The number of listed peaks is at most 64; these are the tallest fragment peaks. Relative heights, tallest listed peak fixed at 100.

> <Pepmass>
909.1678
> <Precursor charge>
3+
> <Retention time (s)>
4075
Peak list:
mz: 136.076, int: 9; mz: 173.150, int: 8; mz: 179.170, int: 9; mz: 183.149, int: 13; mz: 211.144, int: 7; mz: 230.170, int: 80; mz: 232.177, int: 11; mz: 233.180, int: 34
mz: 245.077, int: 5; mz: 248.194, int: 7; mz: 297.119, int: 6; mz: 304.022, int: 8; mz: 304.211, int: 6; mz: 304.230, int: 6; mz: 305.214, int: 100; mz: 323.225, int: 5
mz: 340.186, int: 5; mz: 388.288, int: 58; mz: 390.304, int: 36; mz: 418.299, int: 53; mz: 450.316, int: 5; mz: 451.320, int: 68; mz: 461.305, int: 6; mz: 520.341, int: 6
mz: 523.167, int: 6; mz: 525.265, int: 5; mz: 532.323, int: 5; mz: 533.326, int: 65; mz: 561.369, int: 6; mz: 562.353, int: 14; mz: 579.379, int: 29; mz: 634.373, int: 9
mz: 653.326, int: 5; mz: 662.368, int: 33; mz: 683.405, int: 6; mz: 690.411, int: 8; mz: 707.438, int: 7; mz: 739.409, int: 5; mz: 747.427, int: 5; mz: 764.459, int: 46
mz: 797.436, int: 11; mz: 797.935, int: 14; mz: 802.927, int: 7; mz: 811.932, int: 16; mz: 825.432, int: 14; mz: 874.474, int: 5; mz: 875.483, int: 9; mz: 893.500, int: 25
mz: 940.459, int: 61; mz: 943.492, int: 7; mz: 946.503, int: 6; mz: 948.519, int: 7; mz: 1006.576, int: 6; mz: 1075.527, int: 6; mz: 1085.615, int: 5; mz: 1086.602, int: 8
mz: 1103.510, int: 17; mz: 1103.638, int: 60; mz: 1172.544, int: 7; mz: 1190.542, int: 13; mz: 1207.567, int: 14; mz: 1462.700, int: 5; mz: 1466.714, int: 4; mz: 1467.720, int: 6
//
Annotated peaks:
m/z 451.32: y1 +K[TMTpro]
m/z 579.38: y2 +Q
m/z 707.44: y3 +Q
m/z 764.46: y4 +G
m/z 893.50: y5 +E
m/z 1103.64: y7 +PI
m/z 418.30: b1 +[TMTpro]-I
m/z 533.33: b2 +D
m/z 662.37: b3 +E
m/z 825.43: b4 +Y
m/z 940.46: b5 +D
m/z 811.93: b8++ +YSK[TMTpro]
m/z 561.37: y2-H2O
m/z 562.35: y2-NH3
m/z 690.41: y3-NH3
m/z 747.43: y4-NH3
m/z 875.48: y5-H2O
m/z 1086.60: y7-NH3
m/z 1172.54: b7-H2O
m/z 802.93: b8-H2O++
m/z 390.30: a1
m/z 634.37: a3
m/z 797.44: a4
m/z 183.15: int. PI-CO
m/z 211.14: int. PI
m/z 245.08: int. DE
m/z 340.19: int. PIE
m/z 520.34: int. SK[TMTpro]
m/z 523.17: int. DEYD
m/z 525.27: int. PIEGQ
m/z 653.33: int. PIEGQQ
m/z 683.41: int. YSK[TMTpro]
m/z 136.08: imm Y
m/z 305.21: tag ion
Leading candidate: [TMTpro]-IDEYDYSK[TMTpro]PIEGQQK[TMTpro] (99%)
Modifications: a TMTpro tag on the N-terminus, a TMTpro tag on K8 and a TMTpro tag on K15; Elemental formula: C104[13C]21H196N22[15N]6O38; Matched intensity: 67%; From protein: Succinate dehydrogenase [ubiquinone] flavoprotein subunit, mitochondrial (Sdha, Q920L2); Protein's organism: Rattus norvegicus

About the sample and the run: Biological source: Rattus norvegicus. Conditions of this sample: strain: Wistar (RjHan:WI), male; material: liver; fraction: 1. Proteolytic enzyme: trypsin. Setup: Q Exactive HF, HCD.